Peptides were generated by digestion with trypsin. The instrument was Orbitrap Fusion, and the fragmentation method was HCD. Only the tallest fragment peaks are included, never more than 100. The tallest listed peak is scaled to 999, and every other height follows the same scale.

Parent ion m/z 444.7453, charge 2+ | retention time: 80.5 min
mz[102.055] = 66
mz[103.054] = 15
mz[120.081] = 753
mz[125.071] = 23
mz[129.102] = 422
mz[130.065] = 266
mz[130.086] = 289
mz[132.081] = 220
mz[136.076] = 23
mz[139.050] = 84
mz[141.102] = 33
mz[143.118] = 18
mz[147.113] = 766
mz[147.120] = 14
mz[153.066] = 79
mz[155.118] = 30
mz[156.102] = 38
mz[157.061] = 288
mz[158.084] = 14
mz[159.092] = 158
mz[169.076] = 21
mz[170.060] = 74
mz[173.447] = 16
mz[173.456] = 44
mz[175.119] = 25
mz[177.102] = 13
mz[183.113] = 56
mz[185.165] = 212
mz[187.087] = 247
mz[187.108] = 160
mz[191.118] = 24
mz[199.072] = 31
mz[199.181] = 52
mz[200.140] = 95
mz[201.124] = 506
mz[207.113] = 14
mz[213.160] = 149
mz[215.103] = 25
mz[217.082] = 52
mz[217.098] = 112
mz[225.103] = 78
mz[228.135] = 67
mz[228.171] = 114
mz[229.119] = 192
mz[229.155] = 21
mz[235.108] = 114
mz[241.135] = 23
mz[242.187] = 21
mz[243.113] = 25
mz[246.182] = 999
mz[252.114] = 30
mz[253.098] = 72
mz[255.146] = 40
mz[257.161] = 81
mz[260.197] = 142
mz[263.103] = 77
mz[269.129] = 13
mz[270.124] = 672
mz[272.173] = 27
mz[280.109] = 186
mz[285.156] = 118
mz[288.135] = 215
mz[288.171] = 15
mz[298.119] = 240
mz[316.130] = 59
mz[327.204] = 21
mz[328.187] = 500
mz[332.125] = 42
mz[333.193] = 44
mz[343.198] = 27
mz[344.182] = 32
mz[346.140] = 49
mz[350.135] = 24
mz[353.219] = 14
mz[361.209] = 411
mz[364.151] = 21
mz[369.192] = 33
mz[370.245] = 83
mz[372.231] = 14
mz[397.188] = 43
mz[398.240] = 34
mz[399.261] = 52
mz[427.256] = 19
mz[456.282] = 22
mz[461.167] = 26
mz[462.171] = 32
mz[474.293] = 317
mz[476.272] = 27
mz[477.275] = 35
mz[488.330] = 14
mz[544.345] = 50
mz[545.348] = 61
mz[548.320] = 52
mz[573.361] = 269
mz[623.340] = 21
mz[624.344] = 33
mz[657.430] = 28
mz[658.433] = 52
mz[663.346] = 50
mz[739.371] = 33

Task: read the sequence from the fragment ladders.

In neutral form, the 2+ precursor at m/z 444.7453 has a mass of 887.476 Da.

Stepping through the y ions from the C-terminus, beginning from water plus a proton (19.018):
y1 147.113: +128.095 = K
y2 246.182: +99.069 = V
y3 361.209: +115.027 = D
y4 474.293: +113.084 = L/I
y5 573.361: +99.068 = V
Last y ion to MH+: 315.12 = possibly E + W (order not shown)

Reading, N- to C-terminus: {315.12}VLDVK (unresolved stretches are given as masses). Read L as L or I.

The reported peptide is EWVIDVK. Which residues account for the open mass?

The gap of 315.12 is EW, calculated 315.122.
Calculated mass 887.475 Da; observed 887.476 Da.

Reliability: 0.99
Identified fragments:
| m/z | ion |
|---|---|
| 102.055 | a1 |
| 129.102 | y1-H2O |
| 130.086 | y1-NH3 |
| 147.113 | y1 |
| 159.092 | Imm-W |
| 228.171 | y2-H2O |
| 229.155 | y2-NH3 |
| 246.182 | y2 |
| 288.135 | a2 |
| 298.119 | b2-H2O |
| 316.130 | b2 |
| 328.187 | internal VID |
| 343.198 | y3-H2O |
| 344.182 | y3-NH3 |
| 361.209 | y3 |
| 397.188 | b3-H2O |
| 427.256 | internal VIDV |
| 456.282 | y4-H2O |
| 474.293 | y4 |
| 573.361 | y5 |